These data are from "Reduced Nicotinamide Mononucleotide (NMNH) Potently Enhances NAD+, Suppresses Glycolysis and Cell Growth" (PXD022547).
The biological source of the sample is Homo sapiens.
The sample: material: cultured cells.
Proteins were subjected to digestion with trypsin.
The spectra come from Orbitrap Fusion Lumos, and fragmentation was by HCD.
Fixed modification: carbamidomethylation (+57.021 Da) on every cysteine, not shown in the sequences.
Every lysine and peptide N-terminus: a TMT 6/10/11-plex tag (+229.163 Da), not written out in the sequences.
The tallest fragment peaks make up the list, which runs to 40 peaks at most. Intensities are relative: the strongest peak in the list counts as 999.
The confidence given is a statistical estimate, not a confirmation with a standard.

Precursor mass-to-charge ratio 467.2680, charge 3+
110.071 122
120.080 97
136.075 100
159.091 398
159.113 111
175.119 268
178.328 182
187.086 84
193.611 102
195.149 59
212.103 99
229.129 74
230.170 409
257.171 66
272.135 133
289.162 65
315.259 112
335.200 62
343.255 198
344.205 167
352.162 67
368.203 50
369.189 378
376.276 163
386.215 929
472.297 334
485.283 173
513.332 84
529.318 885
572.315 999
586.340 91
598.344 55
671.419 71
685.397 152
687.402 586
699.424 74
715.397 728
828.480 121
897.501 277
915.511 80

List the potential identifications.
IEGWLSVPNR
Certainty: 99%
Next best: -

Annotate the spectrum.
159.091 (imm W), 175.119 (y1), 193.611 (y3^2+), 212.103 (int. PN), 230.170 (tag ion), 272.135 (y2-NH3), 289.162 (y2), 315.259 (a1), 343.255 (b1), 368.203 (y3-H2O), 369.189 (y3-NH3), 386.215 (y3), 472.297 (b2), 485.283 (y4), 529.318 (b3), 572.315 (y5), 685.397 (y6), 687.402 (a4), 715.397 (b4), 828.480 (b5), 897.501 (b6-H2O), 915.511 (b6)